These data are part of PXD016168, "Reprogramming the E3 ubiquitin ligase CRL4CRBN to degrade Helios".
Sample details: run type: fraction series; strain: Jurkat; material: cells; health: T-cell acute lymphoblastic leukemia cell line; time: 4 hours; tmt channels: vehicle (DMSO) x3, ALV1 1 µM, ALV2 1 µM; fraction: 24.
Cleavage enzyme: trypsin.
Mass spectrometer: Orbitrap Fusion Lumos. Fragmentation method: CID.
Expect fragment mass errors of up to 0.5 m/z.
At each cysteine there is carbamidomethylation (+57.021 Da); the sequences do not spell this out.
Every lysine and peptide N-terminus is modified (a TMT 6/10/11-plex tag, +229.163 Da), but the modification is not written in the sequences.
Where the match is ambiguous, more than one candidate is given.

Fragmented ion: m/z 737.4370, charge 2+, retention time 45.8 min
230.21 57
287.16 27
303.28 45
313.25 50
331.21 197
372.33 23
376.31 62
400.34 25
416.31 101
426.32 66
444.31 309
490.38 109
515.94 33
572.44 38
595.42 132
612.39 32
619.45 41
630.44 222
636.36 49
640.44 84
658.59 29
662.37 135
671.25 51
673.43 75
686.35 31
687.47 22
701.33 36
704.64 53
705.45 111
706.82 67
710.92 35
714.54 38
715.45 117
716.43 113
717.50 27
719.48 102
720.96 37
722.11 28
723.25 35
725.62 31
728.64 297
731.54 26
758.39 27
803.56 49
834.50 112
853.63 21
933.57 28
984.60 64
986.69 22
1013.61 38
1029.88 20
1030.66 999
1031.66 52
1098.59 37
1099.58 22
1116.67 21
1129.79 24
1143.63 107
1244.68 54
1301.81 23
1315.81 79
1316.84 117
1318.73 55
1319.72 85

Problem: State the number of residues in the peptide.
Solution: 9 amino acid residues.

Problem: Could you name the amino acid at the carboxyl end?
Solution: That is lysine (K).

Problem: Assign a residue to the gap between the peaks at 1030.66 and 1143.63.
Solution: Observed 112.97, residue mass 113.08, matched to leucine or isoleucine (L/I).

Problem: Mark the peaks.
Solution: 376.31 = y1; 490.38 = y2; 619.45 = y3; 834.50 = y5; 933.57 = y6; 1030.66 = y7; 515.94 = y7 2+; 1143.63 = y8; 572.44 = y8 2+; 331.21 = b1; 444.31 = b2; 640.44 = b4; 984.60 = b7; 1098.59 = b8; 715.45 = y4-H2O; 1013.61 = y7-NH3; 426.32 = b2-H2O; 303.28 = a1; 416.31 = a2; 728.64 = precursor-H2O 2+; 1031.66 = y7 M+1; 1099.58 = b8 M+1

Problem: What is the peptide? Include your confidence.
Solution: TIPVTNENK
Match probability: 0.99

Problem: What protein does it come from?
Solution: Ubiquitin-protein ligase E3B (UBE3B, Q7Z3V4), residues 868 to 876.

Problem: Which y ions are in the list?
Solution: y1, y2, y3, y5, y6, y7 and y8.